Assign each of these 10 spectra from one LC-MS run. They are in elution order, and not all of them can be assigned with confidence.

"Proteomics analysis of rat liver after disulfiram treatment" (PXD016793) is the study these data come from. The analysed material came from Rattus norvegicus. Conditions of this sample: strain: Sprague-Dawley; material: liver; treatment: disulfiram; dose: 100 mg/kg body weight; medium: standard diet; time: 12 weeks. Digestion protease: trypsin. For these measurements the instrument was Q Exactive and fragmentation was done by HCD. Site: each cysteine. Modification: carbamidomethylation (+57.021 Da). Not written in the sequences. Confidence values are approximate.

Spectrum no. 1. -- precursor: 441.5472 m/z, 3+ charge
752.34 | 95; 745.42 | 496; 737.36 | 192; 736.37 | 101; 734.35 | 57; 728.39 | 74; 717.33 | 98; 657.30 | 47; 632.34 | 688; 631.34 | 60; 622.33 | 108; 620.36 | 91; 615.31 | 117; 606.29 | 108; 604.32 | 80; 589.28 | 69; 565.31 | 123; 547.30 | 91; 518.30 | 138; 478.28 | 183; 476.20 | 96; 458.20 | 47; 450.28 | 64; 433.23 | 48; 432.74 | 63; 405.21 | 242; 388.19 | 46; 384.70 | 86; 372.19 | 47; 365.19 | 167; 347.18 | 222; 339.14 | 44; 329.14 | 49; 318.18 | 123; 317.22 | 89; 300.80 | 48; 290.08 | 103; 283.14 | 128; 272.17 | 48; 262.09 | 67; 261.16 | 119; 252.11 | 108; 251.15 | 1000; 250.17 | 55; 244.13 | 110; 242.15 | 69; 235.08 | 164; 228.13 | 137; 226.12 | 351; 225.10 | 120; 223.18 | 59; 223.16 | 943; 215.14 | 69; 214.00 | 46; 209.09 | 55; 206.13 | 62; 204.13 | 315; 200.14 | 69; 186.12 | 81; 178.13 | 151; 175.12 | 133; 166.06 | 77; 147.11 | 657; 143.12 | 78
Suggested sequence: NHSHLQCEIGK, probability 0.99
Elemental formula: C54H87N19O18S | Cleavages seen: 8 of 10 | Species: Rattus norvegicus | Precursor neutral mass: 1321.620 Da | Residues whose order the peaks leave open: N1-H2, C7-E8
Assignments: 147.11: y1, 186.12: y2-H2O, 204.13: y2, 235.08: b2-NH3, 252.11: b2, 317.22: y3, 339.14: b3, 458.20: b4-H2O, 476.20: b4, 589.28: b5, 606.29: y5, 717.33: b6, 734.35: y6
Another precursor seems to contribute: HLNLSGNK (2+), giving 251.15: b2, 261.16: y2, 318.18: y3, 365.19: b3, 405.21: y4, 478.28: b4, 518.30: y5, 565.31: b5, 622.33: b6, 632.34: y6, 736.37: b7, 745.42: y7

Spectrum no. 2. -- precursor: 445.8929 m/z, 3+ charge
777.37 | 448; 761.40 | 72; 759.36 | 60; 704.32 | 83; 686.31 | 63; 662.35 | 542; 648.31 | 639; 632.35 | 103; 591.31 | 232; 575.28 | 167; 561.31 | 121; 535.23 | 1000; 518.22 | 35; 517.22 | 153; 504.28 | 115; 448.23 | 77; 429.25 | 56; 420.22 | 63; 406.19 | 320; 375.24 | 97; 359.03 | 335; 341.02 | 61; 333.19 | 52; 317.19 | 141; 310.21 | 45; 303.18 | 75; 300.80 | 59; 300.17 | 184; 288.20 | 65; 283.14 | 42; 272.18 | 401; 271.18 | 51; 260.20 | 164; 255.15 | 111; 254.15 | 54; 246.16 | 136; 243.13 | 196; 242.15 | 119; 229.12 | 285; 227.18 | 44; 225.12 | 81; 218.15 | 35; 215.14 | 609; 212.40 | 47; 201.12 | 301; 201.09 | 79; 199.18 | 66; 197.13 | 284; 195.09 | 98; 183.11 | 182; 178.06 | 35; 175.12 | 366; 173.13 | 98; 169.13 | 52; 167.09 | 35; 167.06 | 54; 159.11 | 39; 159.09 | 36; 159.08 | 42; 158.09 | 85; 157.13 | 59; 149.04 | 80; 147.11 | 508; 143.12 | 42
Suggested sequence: GHPVGLAEEEAAR, probability 0.99
Elemental formula: C56H90N18O20 | Cleavages seen: 8 of 12 | Species: Rattus norvegicus | Precursor neutral mass: 1334.657 Da | Residues whose order the peaks leave open: G1-H2, P3-G5
Assignments: 158.09: y1-NH3, 167.09: a2, 175.12: y1, 195.09: b2, 246.16: y2, 300.17: y3-NH3, 317.19: y3, 448.23: b5, 561.31: b6, 575.28: y5, 632.35: b7, 686.31: y6-H2O, 704.32: y6, 761.40: b8

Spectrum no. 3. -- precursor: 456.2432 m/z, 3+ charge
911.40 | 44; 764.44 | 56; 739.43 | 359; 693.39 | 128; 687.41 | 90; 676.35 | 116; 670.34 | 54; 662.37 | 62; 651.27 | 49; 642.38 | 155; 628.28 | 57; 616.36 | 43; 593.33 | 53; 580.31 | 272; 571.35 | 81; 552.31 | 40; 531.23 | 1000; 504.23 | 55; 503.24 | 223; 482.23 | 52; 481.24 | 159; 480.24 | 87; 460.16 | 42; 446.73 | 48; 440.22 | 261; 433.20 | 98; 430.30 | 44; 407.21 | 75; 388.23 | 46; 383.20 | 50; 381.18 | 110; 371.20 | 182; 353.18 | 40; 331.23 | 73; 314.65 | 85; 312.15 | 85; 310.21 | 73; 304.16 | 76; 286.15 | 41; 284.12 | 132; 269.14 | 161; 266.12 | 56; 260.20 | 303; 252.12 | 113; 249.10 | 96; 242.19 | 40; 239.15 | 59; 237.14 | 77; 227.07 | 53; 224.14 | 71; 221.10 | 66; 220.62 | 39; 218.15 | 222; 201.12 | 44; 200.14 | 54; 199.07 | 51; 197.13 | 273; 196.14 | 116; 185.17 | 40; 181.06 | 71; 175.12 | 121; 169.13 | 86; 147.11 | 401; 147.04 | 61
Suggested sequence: VRDCPPADPVIK, probability 0.99
Elemental formula: C59H99N17O18S | Cleavages seen: 8 of 11 | Species: Rattus norvegicus | Precursor neutral mass: 1365.708 Da | Residues whose order the peaks leave open: V1-D3, P9-V10
Assignments: 147.11: y1, 239.15: b2-NH3, 242.19: y2-H2O, 260.20: y2, 266.12: b4^2, 284.12: PAD internal, 310.21: PVI internal, 312.15: DPV internal, 314.65: b5^2, 371.20: b3, 381.18: PPAD internal, 383.20: ADPV internal, 480.24: PADPV internal, 503.24: a4, 531.23: b4, 571.35: y5, 593.33: PADPVI internal, 628.28: b5, 642.38: y6, 739.43: y7, 911.40: b8

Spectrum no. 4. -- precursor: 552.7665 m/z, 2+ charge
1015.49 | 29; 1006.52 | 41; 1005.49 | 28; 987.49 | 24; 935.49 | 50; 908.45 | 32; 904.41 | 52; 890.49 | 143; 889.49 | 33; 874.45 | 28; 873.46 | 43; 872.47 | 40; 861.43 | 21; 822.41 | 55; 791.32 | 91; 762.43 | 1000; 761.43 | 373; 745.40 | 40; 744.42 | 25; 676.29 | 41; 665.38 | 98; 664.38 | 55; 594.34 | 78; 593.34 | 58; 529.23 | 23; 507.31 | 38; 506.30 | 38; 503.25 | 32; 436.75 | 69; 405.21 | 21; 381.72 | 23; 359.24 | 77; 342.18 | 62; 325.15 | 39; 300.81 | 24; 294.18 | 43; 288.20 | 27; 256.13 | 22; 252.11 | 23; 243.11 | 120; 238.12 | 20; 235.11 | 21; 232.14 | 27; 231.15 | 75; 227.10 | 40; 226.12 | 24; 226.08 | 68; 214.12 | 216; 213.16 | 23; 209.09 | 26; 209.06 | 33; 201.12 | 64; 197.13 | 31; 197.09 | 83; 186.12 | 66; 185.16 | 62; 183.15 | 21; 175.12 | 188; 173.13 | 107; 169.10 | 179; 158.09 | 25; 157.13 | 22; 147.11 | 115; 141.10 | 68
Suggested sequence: SLIDFCHGR, probability 0.90
Elemental formula: C47H73N15O14S | Cleavages seen: 6 of 8 | Precursor neutral mass: 1103.518 Da | Residues whose order the peaks leave open: S1-L2, C6-H7
Assignments: 158.09: y1-NH3, 173.13: a2, 175.12: y1, 201.12: b2, 232.14: y2, 529.23: y4, 676.29: y5, 791.32: y6, 904.41: y7

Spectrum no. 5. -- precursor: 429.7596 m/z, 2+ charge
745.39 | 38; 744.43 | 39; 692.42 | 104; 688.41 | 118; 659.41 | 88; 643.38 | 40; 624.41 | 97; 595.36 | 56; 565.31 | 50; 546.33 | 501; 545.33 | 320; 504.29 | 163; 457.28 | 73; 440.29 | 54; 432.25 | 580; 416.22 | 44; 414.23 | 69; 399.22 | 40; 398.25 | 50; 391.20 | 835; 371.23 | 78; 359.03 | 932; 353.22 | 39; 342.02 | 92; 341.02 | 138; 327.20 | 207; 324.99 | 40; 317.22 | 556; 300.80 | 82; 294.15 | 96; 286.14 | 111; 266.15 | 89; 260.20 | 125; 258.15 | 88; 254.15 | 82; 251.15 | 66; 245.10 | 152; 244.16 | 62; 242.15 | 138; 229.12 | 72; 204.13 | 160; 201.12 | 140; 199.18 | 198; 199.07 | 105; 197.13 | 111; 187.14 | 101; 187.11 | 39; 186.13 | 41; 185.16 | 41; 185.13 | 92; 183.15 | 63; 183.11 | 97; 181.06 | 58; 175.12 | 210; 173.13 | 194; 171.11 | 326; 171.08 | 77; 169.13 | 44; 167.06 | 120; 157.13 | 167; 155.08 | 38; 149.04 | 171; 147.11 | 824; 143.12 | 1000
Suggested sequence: GIAIIPM(ox)K, probability 0.98
Elemental formula: C39H71N9O10S | Cleavages seen: 6 of 7 | Species: Rattus norvegicus | Precursor neutral mass: 857.505 Da | Residues whose order the peaks leave open: G1-I2
Assignments: 143.12: a2, 147.11: y1, 171.11: b2, 242.15: b3, 294.15: y2, 327.20: y3-CH4SO, 391.20: y3, 440.29: y4-CH4SO, 504.29: y4, 624.41: y6-CH4SO, 688.41: y6

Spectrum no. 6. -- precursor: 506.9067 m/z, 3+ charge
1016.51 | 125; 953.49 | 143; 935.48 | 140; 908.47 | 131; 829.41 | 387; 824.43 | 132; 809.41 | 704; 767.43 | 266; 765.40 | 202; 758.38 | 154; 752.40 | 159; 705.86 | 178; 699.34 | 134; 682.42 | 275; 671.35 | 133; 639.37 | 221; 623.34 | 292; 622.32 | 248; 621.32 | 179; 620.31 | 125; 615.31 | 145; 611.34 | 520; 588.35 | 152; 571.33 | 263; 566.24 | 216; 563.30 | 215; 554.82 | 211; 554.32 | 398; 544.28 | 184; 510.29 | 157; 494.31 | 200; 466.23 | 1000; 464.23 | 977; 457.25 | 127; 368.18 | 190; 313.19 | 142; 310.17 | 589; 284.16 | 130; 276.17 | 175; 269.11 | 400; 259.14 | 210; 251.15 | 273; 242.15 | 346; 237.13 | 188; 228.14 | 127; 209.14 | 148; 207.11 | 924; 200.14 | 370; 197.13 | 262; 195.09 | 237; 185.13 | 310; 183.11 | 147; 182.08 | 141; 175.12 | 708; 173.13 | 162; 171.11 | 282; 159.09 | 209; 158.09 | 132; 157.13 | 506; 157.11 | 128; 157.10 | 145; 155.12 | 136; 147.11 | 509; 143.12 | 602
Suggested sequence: SFMHVNTSASFYK, probability 0.90
Elemental formula: C69H99N17O20S | Cleavages seen: 6 of 12 | Species: Rattus norvegicus | Precursor neutral mass: 1517.698 Da | Residues whose order the peaks leave open: S1-H4, V5-S8
Assignments: 147.11: y1, 207.11: a2, 310.17: y2, 457.25: y3, 544.28: y4, 615.31: y5, 1016.51: y9

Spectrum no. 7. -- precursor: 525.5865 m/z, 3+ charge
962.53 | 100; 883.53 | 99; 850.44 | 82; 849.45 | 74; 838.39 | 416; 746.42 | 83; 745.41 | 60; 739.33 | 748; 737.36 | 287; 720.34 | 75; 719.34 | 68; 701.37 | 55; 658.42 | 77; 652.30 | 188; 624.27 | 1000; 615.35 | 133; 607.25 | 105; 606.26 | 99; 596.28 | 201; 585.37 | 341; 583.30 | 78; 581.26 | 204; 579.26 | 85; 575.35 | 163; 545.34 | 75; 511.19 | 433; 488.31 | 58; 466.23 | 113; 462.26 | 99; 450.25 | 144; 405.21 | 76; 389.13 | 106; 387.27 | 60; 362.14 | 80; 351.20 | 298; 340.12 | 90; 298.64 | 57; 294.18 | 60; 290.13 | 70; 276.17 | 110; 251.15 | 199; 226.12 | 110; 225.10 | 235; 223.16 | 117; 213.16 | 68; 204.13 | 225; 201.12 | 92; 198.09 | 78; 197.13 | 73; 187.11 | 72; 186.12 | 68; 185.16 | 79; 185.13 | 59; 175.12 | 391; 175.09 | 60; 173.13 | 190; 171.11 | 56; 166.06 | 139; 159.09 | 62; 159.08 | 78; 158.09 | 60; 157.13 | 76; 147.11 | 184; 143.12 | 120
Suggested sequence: SHDGNLLVSADDFGK, probability 0.99
Elemental formula: C67H103N19O25 | Cleavages seen: 12 of 14 | Species: Rattus norvegicus | Precursor neutral mass: 1573.738 Da | Residues whose order the peaks leave open: S1-H2, G4-N5
Assignments: 147.11: y1, 159.08: SA internal, 186.12: y2-H2O, 187.11: y2-NH3, 204.13: y2, 225.10: b2, 340.12: b3, 351.20: y3, 389.13: SADD internal, 466.23: y4, 511.19: b5, 581.26: y5, 596.28: a6, 606.26: b6-H2O, 607.25: b6-NH3, 624.27: b6, 652.30: y6, 719.34: b7-H2O, 720.34: b7-NH3, 737.36: b7, 739.33: y7, 838.39: y8

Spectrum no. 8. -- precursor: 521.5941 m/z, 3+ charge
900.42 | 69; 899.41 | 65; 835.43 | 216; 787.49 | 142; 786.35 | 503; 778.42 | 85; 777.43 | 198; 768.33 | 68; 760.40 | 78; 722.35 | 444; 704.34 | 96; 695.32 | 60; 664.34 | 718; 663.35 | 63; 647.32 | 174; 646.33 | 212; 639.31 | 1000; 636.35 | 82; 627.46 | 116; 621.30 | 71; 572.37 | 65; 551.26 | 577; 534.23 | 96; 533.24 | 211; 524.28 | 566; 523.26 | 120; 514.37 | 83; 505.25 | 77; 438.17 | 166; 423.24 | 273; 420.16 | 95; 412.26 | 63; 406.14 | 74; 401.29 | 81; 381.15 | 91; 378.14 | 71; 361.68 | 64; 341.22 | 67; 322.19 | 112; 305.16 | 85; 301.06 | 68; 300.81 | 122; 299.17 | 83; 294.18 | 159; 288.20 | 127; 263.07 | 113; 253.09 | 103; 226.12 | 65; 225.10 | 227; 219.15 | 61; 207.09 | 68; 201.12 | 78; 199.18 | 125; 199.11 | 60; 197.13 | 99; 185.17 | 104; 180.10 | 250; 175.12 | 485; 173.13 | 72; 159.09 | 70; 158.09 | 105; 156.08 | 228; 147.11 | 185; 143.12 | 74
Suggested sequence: QLGDPQM(ox)LM(ox)KDVR, probability 0.90
Elemental formula: C64H111N19O22S2 | Cleavages seen: 5 of 12 | Precursor neutral mass: 1561.760 Da | Residues whose order the peaks leave open: Q1-G3, D4-Q6, M9-V12
Assignments: 158.09: y1-NH3, 175.12: y1, 299.17: b3, 621.30: b6-H2O, 639.31: b6, 646.33: y5-H2O, 647.32: y5-NH3, 664.34: y5, 722.35: b7-CH4SO, 760.40: y6-NH3, 768.33: b7-H2O, 777.43: y6, 786.35: b7, 835.43: b8-CH4SO, 899.41: b8, 900.42: b8 M+1

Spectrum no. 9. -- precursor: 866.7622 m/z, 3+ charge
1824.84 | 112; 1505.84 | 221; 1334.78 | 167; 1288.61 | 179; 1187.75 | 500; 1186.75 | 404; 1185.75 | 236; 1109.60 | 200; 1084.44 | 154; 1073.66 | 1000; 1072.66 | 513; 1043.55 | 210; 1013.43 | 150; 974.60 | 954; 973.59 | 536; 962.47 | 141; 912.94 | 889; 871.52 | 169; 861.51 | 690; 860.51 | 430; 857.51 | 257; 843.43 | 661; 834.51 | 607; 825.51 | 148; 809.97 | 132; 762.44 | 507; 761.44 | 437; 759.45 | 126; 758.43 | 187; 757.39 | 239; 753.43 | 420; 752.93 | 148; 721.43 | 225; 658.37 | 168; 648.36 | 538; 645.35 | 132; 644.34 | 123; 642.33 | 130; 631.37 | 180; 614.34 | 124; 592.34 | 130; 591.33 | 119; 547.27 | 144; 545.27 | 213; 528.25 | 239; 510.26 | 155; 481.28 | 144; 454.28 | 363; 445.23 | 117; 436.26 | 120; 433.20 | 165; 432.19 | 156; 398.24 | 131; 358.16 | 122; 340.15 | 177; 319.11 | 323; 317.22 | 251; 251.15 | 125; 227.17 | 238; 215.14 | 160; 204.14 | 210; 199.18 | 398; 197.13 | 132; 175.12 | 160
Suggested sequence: EIDLGFVPEGGPVGADDIEKQQER, probability 0.60
Precursor neutral mass: 2597.265 Da
Assignments: 175.12: y1, 215.14: a2, 340.15: b3-H2O, 358.16: b3, 510.26: b5-H2O, 912.94: y17^2, 962.47: y18^2, 1288.61: y11
Another precursor seems to contribute: LLGNM(ox)IVIVLGHHLGK (2+), giving 204.14: y2, 227.17: b2, 317.22: y3, 398.24: b4, 454.28: y4, 545.27: b5, 591.33: y5, 648.36: y6, 761.44: y7, 860.51: y8, 973.59: y9, 1072.66: y10, 1185.75: y11

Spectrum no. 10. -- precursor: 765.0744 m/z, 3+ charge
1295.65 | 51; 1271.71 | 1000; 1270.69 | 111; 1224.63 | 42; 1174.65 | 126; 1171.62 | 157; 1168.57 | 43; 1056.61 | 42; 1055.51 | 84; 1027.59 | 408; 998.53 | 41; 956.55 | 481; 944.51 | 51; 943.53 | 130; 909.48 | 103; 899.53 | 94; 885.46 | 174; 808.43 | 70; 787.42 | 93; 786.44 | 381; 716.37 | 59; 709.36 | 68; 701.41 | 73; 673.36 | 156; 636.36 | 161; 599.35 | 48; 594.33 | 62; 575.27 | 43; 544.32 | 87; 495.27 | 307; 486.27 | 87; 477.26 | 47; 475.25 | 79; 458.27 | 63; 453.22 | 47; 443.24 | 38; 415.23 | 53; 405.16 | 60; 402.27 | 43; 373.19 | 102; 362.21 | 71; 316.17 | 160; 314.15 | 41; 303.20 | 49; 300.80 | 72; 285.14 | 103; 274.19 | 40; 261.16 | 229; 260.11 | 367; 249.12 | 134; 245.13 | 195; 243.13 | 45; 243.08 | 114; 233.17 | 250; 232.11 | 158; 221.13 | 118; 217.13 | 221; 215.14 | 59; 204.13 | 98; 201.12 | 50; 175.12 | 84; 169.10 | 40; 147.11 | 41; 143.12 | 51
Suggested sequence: FHSVPAFVLASDLTVDVPGHGK, probability 0.99
Elemental formula: C106H161N27O30 | Cleavages seen: 11 of 21 | Species: Rattus norvegicus | Precursor neutral mass: 2292.201 Da | Residues whose order the peaks leave open: F1-H2, S3-V8, S11-L13, P18-H20
Assignments: 147.11: y1, 204.13: y2, 285.14: b2, 443.24: b8^2, 453.22: b4-H2O, 495.27: y5, 594.33: y6, 709.36: y7, 808.43: y8, 885.46: b8, 909.48: y9, 998.53: b9, 1224.63: y12, 1295.65: y13
Another precursor seems to contribute: LFVDINQGLEVVGK (2+), giving 261.16: b2, 303.20: y3, 402.27: y4, 475.25: b4, 701.41: y7, 1056.61: y10, 1171.62: y11, 1270.69: y12